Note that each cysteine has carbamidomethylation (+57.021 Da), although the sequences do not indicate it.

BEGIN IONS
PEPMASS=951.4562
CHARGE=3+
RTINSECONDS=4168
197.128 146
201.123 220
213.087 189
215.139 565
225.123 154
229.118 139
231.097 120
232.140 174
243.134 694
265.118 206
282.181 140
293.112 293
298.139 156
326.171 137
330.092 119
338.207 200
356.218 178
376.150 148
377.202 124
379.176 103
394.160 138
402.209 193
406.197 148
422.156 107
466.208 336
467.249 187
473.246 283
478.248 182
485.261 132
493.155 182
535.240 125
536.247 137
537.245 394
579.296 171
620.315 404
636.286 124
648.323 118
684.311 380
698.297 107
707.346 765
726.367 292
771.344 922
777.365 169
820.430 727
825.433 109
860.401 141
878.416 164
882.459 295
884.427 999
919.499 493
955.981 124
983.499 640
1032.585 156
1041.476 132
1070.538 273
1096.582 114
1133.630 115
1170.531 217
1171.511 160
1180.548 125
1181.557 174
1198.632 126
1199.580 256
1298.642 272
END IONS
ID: ELIEYETYELDGAETLVISFASM[+15.9949]GR
Match confidence: high
Other possibilities: none found
Mods: oxidation on M23 | Calculated mass: 2851.3474 Da | Backbone bonds with an ion: 16 of 24 | Species: Coprothermobacter proteolyticus | Precursor neutral mass: 2851.347 Da
What each peak is: y2 +GR (232.140), y3 +M[+15.9949] (379.176), y4 +S (466.208), y5 +A (537.245), y6 +F (684.311), y7 +S (771.344), y8 +I (884.427), y9 +V (983.499), y10 +L (1096.582), b2 +EL (243.134), b3 +I (356.218), b4 +E (485.261), b5 +Y (648.323), b6 +E (777.365), b7 +T (878.416), b8 +Y (1041.476), y4-CH4SO (402.209), y5-CH4SO (473.246), y6-CH4SO (620.315), y7-CH4SO (707.346), y8-CH4SO (820.430), y9-CH4SO (919.499), y10-CH4SO (1032.585), y11-CH4SO (1133.630), b2-H2O (225.123), b3-H2O (338.207), b4-H2O (467.249), b7-H2O (860.401), a2 (215.139), int. IS (201.123), int. ET-H2O (213.087), int. LD (229.118), int. ET (231.097), int. TY (265.118), int. EY (293.112), int. YET-H2O (376.150), int. YET (394.160), int. IEY (406.197), int. EYE (422.156), int. IEYE (535.240)

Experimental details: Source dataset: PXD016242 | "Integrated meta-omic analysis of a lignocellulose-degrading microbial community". Sample conditions: organism: SEM1b microbial consortium (Ruminiclostridium thermocellum, Coprothermobacter proteolyticus, Methanothermobacter thermautotrophicus and others); material: cells from culture; medium: spruce cellulose medium; time: 13 h. Digestion was done with trypsin. Instrument: Q Exactive (fragmentation by HCD).